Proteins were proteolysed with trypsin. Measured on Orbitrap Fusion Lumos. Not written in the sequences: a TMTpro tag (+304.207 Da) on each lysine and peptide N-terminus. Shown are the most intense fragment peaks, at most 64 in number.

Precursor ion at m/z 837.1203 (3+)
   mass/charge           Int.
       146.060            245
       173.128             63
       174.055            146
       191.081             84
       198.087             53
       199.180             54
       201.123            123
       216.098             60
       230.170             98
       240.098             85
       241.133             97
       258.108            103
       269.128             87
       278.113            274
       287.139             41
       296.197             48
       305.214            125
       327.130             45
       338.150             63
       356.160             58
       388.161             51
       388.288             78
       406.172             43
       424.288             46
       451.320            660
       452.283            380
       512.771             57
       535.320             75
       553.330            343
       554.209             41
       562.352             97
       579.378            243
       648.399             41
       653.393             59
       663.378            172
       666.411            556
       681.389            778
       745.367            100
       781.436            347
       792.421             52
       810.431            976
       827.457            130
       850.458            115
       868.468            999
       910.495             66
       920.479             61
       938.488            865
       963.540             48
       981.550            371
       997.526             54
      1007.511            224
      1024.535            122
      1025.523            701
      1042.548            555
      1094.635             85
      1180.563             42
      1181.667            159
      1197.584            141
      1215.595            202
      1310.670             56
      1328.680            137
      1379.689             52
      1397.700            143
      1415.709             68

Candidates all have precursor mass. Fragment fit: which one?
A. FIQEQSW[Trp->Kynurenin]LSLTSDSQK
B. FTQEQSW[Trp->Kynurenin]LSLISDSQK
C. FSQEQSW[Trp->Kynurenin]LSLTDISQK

B fits best.

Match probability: 90%
Annotated peaks: y5 868.47 | b4 810.43 | b5 938.49 | b3 681.39 | b6 1025.52 | y1 451.32 | y3 666.41 | b1 452.28 | y6 981.55 | y4 781.44 | b2 553.33 | SW[Trp->Kynurenin] internal 278.11 | y2 579.38 | b6-H2O 1007.51 | b7 1215.60 | b3-H2O 663.38 | y8 1181.67 | b9-H2O 1397.70 | b7-H2O 1197.58 | b8 1328.68 | tag ion 305.21 | LS internal 201.12 | y12++ 850.46 | QE internal 258.11 | y2-NH3 562.35 | QE-H2O internal 240.10 | y7 1094.64 | b2-H2O 535.32 | b9 1415.71 | a5 910.50 | LS-CO internal 173.13 | b5-H2O 920.48 | QS internal 216.10 | a3 653.39 | b8-H2O 1310.67 | a6 997.53 | QS-H2O internal 198.09 | b4-H2O 792.42 | QSW[Trp->Kynurenin]-H2O internal 388.16 | y6-H2O 963.54 | a1 424.29 | QSW[Trp->Kynurenin] internal 406.17 | y3-H2O 648.40